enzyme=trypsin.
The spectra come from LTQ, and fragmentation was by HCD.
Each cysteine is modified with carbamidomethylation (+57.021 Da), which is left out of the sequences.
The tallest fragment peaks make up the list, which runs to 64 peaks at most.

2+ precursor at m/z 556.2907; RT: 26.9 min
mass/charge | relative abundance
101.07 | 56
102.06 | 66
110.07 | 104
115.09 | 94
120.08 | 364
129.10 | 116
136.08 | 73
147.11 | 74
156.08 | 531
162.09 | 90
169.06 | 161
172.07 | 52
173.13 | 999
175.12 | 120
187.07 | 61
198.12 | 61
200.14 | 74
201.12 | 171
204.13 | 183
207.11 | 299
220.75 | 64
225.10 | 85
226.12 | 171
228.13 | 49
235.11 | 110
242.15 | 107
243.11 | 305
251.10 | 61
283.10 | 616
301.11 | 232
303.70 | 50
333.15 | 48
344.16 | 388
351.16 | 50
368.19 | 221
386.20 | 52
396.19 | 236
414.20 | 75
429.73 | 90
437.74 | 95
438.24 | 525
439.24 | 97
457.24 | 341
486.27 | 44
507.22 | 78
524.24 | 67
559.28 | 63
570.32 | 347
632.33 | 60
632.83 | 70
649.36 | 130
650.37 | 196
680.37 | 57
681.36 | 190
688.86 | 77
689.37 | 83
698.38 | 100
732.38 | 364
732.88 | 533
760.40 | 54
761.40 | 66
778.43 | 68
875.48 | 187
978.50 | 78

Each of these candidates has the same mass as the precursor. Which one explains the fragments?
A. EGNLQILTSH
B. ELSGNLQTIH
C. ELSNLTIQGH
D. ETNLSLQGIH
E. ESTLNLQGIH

Result: A, EGNLQILTSH. b and y ions matched: 9 for A, 1 for B, 1 for C, 1 for D and 2 for E.

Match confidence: 0.99
Peaks accounted for:
101.07 immonium Q
102.06 a1
110.07 immonium H
156.08 y1
169.06 b2-H2O
187.07 b2
225.10 y2-H2O
243.11 y2
283.10 b3-H2O
301.11 b3
344.16 y3
386.20 a4
396.19 b4-H2O
414.20 b4
457.24 y4
524.24 b5-H2O
570.32 y5
680.37 y6-H2O
681.36 y6-NH3
698.38 y6